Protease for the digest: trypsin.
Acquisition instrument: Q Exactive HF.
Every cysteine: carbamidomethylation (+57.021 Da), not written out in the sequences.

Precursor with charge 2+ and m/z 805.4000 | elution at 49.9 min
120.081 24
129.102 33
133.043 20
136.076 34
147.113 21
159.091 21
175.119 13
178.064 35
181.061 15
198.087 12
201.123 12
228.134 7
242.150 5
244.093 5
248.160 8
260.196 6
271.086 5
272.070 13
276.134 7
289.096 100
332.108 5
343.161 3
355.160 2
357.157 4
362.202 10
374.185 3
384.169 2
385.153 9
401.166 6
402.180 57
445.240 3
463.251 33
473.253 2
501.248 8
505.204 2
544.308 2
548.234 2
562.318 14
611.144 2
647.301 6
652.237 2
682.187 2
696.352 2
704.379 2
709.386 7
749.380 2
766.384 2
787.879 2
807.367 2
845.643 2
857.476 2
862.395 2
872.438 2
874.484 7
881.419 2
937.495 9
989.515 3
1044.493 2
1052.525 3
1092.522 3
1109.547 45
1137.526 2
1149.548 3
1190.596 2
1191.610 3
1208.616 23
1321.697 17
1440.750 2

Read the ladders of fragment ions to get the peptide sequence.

Converting the precursor at m/z 805.4000 (2+) to neutral mass gives 1608.785 Da.

Beginning at water plus a proton (19.018), read the y ions from the C-terminus:
y1 147.113: +128.095 = K
y2 248.160: +101.047 = T
y3 362.202: +114.042 = N
y4 463.251: +101.049 = T
y5 562.318: +99.067 = V
y6 709.386: +147.068 = F
y8 937.495: +228.109 = tentatively D + L/I, or E + V, or M + P, order unknown
y9 1052.525: +115.030 = D
y10 1109.547: +57.022 = G
y11 1208.616: +99.069 = V
y12 1321.697: +113.081 = L/I
The whole peptide (MH+) lies 288.10 above the last y ion, matching tentatively C(+57.02) + Q, order unknown

b-ion ladder, read starting at the N-terminus, from a single proton (1.007):
b2 289.096: +288.089 = tentatively C(+57.02) + Q, order unknown
b3 402.180: +113.084 = L/I
b4 501.248: +99.068 = V

Putting the steps together: [gap 288.089]LVGD[gap 228.109]FVTNTK. This is not a full sequence. I and L are not distinguished.

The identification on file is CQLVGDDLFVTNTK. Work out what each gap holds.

288.089: C[Carbamidomethyl]Q, 288.089 by calculation
228.109: DL, 228.111 by calculation
Its calculated mass is 1608.782 Da, and the precursor gives 1608.785.

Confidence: almost certain
Peak annotations: [(120.08, "Imm-F"), (129.10, "y1-H2O"), (133.04, "a1"), (147.11, "y1"), (201.12, "internal-VT"), (242.15, "internal-QL"), (248.16, "y2"), (271.09, "b2-H2O"), (272.07, "b2-NH3"), (289.10, "b2"), (362.20, "y3"), (374.19, "a3"), (384.17, "b3-H2O"), (385.15, "b3-NH3"), (401.17, "internal-GDDL"), (402.18, "b3"), (445.24, "y4-H2O"), (463.25, "y4"), (473.25, "a4"), (501.25, "b4"), (544.31, "y5-H2O"), (562.32, "y5"), (709.39, "y6"), (937.50, "y8"), (1052.53, "y9"), (1092.52, "y10-NH3"), (1109.55, "y10"), (1190.60, "y11-H2O"), (1208.62, "y11"), (1321.70, "y12")]